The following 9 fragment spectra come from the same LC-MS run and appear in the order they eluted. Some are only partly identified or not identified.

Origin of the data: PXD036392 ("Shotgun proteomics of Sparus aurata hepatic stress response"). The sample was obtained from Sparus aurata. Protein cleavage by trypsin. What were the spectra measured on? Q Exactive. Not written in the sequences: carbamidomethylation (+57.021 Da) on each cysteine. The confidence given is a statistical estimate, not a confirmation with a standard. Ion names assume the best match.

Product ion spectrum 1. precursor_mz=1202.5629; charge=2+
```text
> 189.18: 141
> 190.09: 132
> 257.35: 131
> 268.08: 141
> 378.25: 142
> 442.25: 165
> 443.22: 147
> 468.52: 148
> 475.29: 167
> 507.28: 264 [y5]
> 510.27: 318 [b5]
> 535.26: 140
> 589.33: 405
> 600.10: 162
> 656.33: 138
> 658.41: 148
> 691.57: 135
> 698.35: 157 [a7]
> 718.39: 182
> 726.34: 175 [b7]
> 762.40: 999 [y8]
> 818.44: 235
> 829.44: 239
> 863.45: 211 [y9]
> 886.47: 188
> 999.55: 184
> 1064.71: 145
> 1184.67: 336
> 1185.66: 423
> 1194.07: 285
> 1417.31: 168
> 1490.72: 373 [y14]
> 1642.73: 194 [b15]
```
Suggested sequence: ALSHTSETSPCQELTPSASATTK
Assignment confidence: very likely, 90%

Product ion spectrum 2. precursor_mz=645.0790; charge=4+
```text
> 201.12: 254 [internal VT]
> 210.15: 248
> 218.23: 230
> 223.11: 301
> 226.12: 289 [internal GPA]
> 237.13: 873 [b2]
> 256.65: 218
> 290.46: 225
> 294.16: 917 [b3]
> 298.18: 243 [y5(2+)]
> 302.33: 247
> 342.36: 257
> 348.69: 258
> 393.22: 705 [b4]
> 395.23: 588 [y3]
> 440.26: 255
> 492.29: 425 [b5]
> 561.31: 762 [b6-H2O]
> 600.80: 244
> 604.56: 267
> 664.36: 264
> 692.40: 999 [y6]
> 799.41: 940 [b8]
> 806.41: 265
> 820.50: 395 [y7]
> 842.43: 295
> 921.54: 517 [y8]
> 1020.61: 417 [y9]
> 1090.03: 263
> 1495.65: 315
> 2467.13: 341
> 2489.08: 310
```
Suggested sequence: VHGVVSYGPAGMCNQVTKPTVFTK
Assignment confidence: very likely, 90%

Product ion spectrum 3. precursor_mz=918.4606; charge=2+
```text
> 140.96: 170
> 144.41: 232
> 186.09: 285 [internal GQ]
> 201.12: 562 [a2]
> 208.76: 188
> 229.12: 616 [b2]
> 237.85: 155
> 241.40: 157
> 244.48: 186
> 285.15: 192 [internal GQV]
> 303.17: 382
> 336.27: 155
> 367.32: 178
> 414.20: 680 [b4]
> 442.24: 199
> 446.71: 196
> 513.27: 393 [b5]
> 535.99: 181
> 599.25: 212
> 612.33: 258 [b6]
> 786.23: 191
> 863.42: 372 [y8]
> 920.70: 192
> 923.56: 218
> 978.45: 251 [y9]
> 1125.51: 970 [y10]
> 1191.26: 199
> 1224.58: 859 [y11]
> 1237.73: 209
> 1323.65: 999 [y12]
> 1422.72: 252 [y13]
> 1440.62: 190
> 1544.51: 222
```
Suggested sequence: DLGQVVVFDATNTTAER
Assignment confidence: very likely, 90%

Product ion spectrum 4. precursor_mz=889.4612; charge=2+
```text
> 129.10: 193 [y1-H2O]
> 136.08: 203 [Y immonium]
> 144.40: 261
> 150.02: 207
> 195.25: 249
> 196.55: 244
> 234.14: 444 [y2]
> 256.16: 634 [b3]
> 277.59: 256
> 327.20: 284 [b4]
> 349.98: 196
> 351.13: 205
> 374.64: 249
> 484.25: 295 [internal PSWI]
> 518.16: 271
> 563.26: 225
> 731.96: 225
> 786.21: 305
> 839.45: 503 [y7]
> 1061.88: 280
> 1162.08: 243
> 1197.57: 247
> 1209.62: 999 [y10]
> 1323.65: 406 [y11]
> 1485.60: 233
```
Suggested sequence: AALAQNPSWISEYISK
Assignment confidence: very likely, 90%

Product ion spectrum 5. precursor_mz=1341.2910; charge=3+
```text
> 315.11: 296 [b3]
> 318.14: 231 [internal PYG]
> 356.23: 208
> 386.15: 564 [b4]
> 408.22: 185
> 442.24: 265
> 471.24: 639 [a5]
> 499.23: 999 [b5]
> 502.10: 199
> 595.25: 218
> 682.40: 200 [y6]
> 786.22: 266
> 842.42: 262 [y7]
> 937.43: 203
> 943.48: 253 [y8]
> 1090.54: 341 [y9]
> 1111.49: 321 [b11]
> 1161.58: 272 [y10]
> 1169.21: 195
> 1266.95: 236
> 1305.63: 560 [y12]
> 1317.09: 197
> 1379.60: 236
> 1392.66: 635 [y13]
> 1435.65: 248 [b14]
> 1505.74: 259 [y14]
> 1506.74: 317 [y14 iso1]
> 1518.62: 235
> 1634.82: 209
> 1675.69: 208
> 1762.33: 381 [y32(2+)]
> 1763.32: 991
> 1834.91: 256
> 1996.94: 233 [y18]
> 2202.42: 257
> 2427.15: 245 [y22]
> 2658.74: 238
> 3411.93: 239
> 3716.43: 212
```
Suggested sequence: CPGALPEGQNSPQVCPYGLYAEQLSGSAFTCPRPANK
Assignment confidence: very likely, 90%

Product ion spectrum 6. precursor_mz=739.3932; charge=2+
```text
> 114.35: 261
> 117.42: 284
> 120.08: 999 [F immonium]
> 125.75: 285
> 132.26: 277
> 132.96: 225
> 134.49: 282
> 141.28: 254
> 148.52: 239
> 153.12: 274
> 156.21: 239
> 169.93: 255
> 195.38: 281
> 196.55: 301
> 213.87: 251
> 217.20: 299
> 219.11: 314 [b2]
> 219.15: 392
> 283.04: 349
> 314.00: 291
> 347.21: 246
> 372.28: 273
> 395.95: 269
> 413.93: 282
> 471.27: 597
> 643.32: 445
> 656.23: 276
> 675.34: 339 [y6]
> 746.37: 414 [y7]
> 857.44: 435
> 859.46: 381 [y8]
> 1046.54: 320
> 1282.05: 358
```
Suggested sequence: AFITWLANGDTIR
Assignment confidence: very likely, 90%

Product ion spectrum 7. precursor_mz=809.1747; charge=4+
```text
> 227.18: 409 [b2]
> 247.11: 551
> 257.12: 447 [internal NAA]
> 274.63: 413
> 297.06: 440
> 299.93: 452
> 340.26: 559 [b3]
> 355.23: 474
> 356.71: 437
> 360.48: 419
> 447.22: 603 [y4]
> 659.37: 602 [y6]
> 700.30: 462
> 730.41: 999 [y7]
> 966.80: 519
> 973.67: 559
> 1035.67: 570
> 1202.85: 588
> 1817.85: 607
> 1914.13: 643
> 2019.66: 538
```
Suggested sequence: LLIVYPWTQRHFSGFGDISTNAAIVANDK
Assignment confidence: toss-up, 60%

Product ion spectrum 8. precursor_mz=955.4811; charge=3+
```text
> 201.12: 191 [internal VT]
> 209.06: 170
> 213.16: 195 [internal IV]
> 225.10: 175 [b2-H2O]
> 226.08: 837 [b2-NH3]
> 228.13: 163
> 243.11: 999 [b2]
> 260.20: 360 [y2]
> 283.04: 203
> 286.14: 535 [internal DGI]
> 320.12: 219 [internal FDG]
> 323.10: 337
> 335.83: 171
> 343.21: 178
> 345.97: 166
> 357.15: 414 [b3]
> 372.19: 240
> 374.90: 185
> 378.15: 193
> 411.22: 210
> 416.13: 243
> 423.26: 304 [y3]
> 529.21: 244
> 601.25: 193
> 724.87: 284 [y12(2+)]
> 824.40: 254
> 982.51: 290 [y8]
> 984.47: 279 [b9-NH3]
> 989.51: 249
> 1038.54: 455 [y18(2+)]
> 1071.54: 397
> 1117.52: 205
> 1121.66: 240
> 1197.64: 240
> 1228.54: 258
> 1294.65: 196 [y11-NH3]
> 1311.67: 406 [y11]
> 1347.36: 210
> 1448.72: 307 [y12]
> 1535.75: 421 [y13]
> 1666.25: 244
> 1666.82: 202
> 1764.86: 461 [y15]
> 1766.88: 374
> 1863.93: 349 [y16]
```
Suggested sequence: NQNFDGIVLVTQSHDTLTSELEYLK
Assignment confidence: very likely, 90%

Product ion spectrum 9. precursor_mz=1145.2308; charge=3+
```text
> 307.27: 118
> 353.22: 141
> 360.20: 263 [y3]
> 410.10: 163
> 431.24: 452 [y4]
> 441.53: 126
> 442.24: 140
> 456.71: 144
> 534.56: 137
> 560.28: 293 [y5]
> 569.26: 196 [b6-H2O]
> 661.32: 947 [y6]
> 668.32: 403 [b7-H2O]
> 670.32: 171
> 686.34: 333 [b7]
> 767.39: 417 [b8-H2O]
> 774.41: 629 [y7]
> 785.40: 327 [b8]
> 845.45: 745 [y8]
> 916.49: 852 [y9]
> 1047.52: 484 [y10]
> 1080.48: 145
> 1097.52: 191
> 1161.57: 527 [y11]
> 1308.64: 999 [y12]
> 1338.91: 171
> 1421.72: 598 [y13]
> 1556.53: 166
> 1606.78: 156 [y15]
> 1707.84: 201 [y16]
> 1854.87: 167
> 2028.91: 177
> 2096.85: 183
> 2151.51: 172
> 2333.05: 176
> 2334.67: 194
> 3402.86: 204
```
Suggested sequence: EGESIAVVMLSGVQYYTGQLFNMAAITEAGQR
Assignment confidence: very likely, 90%